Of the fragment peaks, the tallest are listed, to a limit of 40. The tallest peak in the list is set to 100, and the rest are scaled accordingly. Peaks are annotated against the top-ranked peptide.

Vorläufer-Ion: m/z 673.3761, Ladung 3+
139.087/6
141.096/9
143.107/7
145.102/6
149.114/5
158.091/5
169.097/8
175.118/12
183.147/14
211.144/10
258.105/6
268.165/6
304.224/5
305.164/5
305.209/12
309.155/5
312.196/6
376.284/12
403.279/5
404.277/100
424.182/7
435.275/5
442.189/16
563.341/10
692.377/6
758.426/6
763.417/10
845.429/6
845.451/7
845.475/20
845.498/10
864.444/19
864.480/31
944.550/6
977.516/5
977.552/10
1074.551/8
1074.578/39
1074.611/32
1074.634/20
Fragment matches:
y1-NH3	158.091
internal PA	169.097
y1	175.118
internal PL	211.144
y2-NH3	305.164
internal PLT	312.196
a1	376.284
b1	404.277
y3	435.275
y4	563.341
y5	692.377
y6	763.417
b6	845.475
y7	864.444
b7	944.550
y8	977.552
y9	1074.578
Peptide: [+304.2054]-VPAGTDVPLTAEQLFR, probability 99%
Precursor error: -4.3 ppm
Share of listed intensity explained: 55%
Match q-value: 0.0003
Protein: Mitochondrial ribosomal protein L41 (MRPL41, A0ABI8ANS6)
Protein positions: 76-91
Protein's organism: Felis catus
Precursor neutral mass: 2017.106 Da
Residues the ladder does not order: P2-D6, L14-F15

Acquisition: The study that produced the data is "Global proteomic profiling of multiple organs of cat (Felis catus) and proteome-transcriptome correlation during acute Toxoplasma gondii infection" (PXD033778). The sample comes from Felis catus. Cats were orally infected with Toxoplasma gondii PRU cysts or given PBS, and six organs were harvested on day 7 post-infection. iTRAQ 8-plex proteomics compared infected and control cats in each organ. The enzyme used for digestion was trypsin. Recorded on TripleTOF 5600.